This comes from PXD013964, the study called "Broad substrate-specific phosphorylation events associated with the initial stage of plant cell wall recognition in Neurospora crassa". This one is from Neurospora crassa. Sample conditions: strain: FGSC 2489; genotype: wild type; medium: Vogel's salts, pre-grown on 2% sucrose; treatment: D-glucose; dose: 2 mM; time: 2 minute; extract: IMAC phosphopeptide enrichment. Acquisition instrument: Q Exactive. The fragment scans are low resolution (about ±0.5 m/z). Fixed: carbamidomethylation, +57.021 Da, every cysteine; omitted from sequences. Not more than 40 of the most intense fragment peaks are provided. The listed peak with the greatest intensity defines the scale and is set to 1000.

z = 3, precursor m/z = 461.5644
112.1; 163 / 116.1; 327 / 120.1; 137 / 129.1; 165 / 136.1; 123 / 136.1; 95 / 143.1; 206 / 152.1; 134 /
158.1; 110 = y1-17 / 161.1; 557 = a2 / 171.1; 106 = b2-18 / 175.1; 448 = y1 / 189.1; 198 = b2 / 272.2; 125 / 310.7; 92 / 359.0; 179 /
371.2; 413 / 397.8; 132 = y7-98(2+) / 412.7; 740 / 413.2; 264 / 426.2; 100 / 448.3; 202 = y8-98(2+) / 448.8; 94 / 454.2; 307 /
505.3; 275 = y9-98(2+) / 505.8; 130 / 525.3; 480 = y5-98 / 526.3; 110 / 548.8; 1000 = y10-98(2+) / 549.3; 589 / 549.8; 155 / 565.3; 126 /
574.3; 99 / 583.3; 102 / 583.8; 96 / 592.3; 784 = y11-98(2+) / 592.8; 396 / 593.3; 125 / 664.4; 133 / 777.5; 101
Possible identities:
  TSSNTLRPAIS[Phospho]R - fairly confident
  TSSNT[Phospho]LRPAISR - doubtful
Formula: C53H96N19O22P | Calculated monoisotopic mass: 1381.6715 Da | Share of listed intensity explained: 42% | Cleavages seen: 2 of 11 | Measured neutral mass: 1381.671 Da | Order not fixed by the main ion series: T1-S2, S3-S11